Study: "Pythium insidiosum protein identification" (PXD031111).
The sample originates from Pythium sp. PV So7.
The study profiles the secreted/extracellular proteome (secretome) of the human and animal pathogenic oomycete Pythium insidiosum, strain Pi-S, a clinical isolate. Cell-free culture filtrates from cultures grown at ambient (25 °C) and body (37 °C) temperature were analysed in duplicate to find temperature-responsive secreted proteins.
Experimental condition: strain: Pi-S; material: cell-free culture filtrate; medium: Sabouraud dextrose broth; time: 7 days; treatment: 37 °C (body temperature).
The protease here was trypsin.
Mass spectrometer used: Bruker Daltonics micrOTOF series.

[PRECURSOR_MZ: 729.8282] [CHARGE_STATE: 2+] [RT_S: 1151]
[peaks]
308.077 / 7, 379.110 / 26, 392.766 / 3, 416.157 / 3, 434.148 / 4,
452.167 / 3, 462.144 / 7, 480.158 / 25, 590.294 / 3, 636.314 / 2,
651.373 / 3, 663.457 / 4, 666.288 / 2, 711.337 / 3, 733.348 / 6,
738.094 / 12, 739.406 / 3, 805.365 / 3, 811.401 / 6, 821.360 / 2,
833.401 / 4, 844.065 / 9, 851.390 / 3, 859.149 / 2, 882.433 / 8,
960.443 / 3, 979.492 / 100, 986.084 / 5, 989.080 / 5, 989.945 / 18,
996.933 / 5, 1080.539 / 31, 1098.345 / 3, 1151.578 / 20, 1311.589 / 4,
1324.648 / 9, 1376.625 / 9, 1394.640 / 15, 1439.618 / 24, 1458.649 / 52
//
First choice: unknown